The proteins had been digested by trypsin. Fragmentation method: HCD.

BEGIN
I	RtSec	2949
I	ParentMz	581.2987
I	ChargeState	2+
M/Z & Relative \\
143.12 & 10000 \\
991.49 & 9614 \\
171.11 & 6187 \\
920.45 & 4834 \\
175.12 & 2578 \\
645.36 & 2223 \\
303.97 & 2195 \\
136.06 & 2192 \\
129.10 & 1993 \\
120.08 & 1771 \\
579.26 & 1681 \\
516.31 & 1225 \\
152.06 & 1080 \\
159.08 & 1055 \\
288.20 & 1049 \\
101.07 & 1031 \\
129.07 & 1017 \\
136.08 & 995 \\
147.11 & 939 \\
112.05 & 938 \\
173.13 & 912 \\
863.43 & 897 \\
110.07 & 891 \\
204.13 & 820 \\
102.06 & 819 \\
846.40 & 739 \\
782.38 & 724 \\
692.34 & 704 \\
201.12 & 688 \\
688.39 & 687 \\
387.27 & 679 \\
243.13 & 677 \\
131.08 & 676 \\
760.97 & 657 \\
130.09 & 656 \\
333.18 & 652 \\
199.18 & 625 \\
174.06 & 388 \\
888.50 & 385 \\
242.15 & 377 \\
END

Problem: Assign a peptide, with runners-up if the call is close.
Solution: AVAGW[Dioxidation]EEVLR (prob. 0.90)

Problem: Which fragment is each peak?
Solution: 101.07 internal AG-28 | 102.06 imm(E) | 129.07 internal AG | 143.12 a2 | 171.11 b2 | 175.12 y1 | 242.15 b3 | 288.20 y2 | 387.27 y3 | 516.31 y4 | 645.36 y5 | 846.40 y6-17 | 863.43 y6 | 920.45 y7 | 991.49 y8

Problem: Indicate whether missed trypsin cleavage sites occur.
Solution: There are none.

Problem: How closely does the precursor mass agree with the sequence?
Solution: Compared with the calculated m/z (581.2986), the error amounts to +0.2 ppm.